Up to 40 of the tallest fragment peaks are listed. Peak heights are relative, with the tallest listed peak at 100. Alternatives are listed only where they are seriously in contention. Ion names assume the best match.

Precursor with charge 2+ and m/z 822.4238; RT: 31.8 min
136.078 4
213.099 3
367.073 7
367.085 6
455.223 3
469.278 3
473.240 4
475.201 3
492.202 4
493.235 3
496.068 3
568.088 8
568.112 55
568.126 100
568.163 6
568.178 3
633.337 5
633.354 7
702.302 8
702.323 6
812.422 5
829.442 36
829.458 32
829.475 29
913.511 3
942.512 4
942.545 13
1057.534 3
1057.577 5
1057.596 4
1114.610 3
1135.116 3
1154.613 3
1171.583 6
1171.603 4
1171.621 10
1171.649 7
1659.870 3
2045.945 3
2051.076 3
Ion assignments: 633.337 y6, 829.458 y8, 942.545 y9, 1057.577 y10, 1171.603 y11, 473.240 b4, 702.302 b6, 812.422 y8-NH3, 1154.613 y11-NH3, 455.223 b4-H2O, 136.078 imm. Y
Sequences that fit: {"[-17.0265]-QVYVNDLPVNSGVTR": "90%"}
Monoisotopic mass: 1642.8315 Da; Mass error: +0.9 ppm; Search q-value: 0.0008; Protein match: Glycoprotein integral membrane protein 1 (GINM1, Q9NU53); Observed mass: 1642.833 Da; Stretches of unproven order: Q1-V4, P8-V9, N10-R15

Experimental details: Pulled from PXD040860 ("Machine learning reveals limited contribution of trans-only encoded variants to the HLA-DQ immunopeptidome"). organism=Homo sapiens. The samples were not digested with a protease. Spectrometer: TripleTOF 5600.